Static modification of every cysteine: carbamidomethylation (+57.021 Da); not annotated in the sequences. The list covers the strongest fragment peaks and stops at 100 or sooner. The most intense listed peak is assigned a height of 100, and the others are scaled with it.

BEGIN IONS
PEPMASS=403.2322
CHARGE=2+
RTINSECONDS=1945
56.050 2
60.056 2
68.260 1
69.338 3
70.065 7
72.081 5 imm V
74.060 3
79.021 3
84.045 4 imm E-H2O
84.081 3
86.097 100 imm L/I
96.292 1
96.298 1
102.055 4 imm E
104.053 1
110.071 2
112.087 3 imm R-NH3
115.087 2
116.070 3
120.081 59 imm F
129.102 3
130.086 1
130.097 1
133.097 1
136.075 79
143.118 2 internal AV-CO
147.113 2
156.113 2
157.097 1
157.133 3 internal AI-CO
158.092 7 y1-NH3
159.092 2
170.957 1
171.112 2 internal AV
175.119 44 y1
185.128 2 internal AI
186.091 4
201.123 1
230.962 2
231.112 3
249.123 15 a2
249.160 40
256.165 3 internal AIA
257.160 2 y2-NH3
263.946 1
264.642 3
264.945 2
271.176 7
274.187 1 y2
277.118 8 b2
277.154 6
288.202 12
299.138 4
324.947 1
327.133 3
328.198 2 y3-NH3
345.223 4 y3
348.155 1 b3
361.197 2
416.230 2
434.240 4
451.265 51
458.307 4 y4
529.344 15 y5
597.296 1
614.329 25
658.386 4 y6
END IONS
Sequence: FEAIAVR
Estimated probability: 0.99
Other contenders: nothing close
Modified residues: none; Theoretical neutral mass: 804.4494 Da; Mass error: +0.6 ppm; Matched intensity: 49%; Cleavages seen: 6 of 6; From protein: D-erythrose-4-phosphate dehydrogenase (epd, P0A9B8); Protein positions: 230-236; Taxon: Escherichia coli; Stretches of unproven order: none

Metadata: In terms of species, the sample is from Escherichia coli. Protein digestion was performed with trypsin. The instrument in this experiment was Q Exactive; ions were fragmented by HCD.